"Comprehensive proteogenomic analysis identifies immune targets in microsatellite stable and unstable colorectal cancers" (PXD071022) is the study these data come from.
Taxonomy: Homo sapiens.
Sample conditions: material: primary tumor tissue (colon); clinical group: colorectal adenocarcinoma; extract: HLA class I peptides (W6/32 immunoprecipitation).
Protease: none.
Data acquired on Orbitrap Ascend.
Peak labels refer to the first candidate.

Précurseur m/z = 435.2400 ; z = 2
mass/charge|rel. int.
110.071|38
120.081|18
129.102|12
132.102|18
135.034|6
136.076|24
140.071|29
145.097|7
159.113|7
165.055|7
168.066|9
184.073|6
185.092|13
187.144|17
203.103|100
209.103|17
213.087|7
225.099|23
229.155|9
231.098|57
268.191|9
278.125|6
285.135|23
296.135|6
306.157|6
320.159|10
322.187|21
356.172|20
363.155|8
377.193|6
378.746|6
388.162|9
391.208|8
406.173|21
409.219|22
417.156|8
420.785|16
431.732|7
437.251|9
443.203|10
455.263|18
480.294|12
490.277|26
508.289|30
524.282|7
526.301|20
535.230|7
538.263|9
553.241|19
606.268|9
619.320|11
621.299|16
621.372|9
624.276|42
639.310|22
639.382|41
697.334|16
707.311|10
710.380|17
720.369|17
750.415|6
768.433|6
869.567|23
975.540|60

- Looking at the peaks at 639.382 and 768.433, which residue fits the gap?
  A gap of 129.051 fits glutamate (E), residue mass 129.043.

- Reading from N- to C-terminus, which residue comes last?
  Leucine or isoleucine (L/I).

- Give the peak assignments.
  132.102 is y1 +L, 455.263 is y4 +HSV, 526.301 is y5 +A, 639.382 is y6 +I, 768.433 is y7 +E, 231.098 is b2 +TE, 639.310 is b6, 320.159 is b6++, 437.251 is y4-H2O, 508.289 is y5-H2O, 621.372 is y6-H2O, 750.415 is y7-H2O, 213.087 is b2-H2O, 621.299 is b6-H2O, 720.369 is b7-H2O, 203.103 is a2, 278.125 is internal AHS-H2O, 296.135 is internal AHS, 322.187 is internal IAH, 409.219 is internal IAHS, 110.071 is imm H

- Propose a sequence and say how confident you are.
  1. TEIAHSVL | 99%

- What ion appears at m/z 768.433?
  m/z 768.433 is due to y7, that is, the last 7 residues (EIAHSVL), charge 1+.

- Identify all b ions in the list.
  b2 and b6.